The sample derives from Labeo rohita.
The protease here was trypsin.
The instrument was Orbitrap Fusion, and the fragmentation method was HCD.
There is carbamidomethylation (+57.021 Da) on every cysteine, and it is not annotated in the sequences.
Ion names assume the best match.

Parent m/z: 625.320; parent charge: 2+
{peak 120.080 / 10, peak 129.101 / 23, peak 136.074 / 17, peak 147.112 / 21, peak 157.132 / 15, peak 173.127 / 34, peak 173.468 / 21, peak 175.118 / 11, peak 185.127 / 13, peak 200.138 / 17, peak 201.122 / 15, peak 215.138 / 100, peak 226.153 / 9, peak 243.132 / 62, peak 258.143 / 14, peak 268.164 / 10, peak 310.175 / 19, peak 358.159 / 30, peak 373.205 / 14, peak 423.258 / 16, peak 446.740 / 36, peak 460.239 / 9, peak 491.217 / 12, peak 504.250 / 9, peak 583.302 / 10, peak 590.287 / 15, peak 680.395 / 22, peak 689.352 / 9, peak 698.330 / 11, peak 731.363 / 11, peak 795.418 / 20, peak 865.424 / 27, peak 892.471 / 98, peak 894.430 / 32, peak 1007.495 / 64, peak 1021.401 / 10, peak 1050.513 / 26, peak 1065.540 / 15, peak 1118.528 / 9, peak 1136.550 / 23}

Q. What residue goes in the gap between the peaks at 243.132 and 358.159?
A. The separation is 115.027, consistent with aspartate (D) at residue mass 115.027.

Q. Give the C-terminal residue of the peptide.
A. K (lysine).

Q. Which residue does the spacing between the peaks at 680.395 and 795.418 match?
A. Between the peaks lies a gap of 115.023, matching aspartate (D), for which the residue mass is 115.027.

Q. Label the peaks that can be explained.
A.
147.112 → y1
310.175 → y2
423.258 → y3
680.395 → y6
795.418 → y7
892.471 → y8
446.740 → y8^2
1007.495 → y9
504.250 → y9^2
243.132 → b2
358.159 → b3
129.101 → y1-18
1118.528 → y10-18
215.138 → a2
173.127 → internal TV-28
201.122 → internal TV
258.143 → internal GTV
583.302 → internal PDGTVL
136.074 → Imm-Y

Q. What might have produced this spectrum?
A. LEDPDGTVLYK
Assignment confidence: near certain
Runners-up: none

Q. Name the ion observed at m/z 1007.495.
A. At m/z 1007.495 the ion is y9, which denotes the last 9 residues (DPDGTVLYK), charge 1+.

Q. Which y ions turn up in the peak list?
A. y1, y2, y3, y6, y7, y8 and y9.

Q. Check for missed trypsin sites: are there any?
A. None present.

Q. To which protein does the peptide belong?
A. Transmembrane emp24 domain-containing protein 7 (H4Q32_007632, A0ABQ8MGB0), residues 118 to 128; it is shared, with other genes numbering 1.